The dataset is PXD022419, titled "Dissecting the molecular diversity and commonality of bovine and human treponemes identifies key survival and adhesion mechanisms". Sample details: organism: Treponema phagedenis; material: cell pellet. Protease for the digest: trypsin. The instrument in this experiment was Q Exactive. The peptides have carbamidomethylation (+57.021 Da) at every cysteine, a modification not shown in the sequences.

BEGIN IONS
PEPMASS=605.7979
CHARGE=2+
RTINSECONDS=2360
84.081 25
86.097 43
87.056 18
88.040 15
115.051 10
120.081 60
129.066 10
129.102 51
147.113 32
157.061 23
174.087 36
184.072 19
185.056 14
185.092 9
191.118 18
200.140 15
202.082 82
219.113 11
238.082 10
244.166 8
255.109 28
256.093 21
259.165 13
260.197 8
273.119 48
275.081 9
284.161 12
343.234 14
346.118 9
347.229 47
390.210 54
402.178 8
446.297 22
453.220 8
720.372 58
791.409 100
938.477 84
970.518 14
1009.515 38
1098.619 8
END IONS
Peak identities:
84.08  Imm-K-NH3
86.10  Imm-L/I
87.06  a1
120.08  Imm-F
129.10  y1-H2O
147.11  y1
174.09  a2
184.07  b2-H2O
185.06  b2-NH3
191.12  internal AF-CO
202.08  b2
219.11  internal AF
255.11  b3-H2O
256.09  b3-NH3
260.20  y2
273.12  b3
275.08  internal NC
346.12  internal ANC
347.23  y3
402.18  b4-H2O
446.30  y4
720.37  y6
791.41  y7
938.48  y8
1009.52  y9
Putative IDs:
* NSAFANCVSLK 0.99
Modified residues: only the fixed ones
Cleavages seen: 8 of 10
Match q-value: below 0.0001
From protein: Leucine-rich repeat domain-containing protein (FUT82_12965, A0A0B7GU73)
Measured neutral mass: 1209.581 Da